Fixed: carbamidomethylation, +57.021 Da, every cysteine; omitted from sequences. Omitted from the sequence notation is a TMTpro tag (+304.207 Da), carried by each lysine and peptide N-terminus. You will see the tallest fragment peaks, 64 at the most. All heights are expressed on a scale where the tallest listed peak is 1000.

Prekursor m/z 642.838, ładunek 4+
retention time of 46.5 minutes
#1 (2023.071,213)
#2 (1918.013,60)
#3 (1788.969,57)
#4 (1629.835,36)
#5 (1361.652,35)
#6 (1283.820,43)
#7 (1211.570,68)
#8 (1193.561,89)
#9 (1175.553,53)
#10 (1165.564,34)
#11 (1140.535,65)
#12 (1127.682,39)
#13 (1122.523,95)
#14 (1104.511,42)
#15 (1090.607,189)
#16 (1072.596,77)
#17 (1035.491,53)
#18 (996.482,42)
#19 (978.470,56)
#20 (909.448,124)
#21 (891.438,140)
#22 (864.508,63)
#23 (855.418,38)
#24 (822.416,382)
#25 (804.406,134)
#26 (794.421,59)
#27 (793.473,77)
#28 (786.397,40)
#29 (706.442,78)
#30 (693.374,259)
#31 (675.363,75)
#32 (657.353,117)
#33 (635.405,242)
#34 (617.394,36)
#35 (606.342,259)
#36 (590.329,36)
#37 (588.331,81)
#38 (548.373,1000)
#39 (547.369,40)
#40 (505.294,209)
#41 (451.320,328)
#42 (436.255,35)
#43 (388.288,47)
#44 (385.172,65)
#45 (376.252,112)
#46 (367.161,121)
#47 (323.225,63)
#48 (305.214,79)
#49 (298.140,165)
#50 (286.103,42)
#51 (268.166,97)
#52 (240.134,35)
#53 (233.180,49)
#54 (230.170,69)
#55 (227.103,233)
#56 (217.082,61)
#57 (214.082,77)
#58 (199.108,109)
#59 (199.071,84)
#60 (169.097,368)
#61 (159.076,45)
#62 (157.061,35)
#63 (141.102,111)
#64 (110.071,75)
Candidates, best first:
- AETSESSGSAPAVPEASASPK (confidence 0.99)
Modified residues: only the fixed ones | Molecular formula: C96[13C]14H180N24[15N]4O41 | Calculated mass: 2567.3212 Da | Matched intensity: 80% | Backbone bonds with an ion: 16 of 20 | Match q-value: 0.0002 | Protein: Methyl-CpG-binding protein 2 (Mecp2, Q00566) | Protein positions: 62-82
Assigned peaks: 548.373 = y2, 822.416 = b5, 169.097 = internal AP, 451.320 = y1, 693.374 = b4, 606.342 = b3, 635.405 = y3, 227.103 = internal PE, 505.294 = b2, 1090.607 = y8, 298.140 = internal PEA, 891.438 = b6-H2O, 804.406 = b5-H2O, 909.448 = b6, 376.252 = b1, 141.102 = internal AP-CO, 199.108 = internal PE-CO, 268.166 = internal PAV, 1122.523 = b9-H2O, 1193.561 = b10-H2O, 199.071 = internal SE-H2O, 588.331 = b3-H2O, 305.214 = cleaved tag, 706.442 = y4, 1072.596 = y8-H2O, 793.473 = y5, 675.363 = b4-H2O, 1211.570 = b10, 1140.535 = b9, 385.172 = internal PEAS, 864.508 = y6, 217.082 = internal SE, 794.421 = a5, 978.470 = b7-H2O, 1035.491 = b8-H2O, 159.076 = internal SA, 996.482 = b7, 617.394 = y3-H2O, 240.134 = internal APA, 1361.652 = b12-H2O

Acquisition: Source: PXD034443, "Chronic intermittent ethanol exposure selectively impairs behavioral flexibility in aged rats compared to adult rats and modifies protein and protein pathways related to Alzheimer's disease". The origin of the sample is Rattus norvegicus. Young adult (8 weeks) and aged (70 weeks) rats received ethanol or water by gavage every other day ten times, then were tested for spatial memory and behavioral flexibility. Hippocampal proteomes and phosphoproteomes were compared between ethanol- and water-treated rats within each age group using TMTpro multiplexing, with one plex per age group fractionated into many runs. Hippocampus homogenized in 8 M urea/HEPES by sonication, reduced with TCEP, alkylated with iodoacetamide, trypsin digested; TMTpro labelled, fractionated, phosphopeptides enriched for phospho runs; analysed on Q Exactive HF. Recorded for this sample: material: hippocampus; time: aged (70 weeks old at start); tmt mix: ethanol gavage and water gavage rats; fraction: 14. The peptides come from proteins digested with trypsin. Which instrument? Q Exactive HF.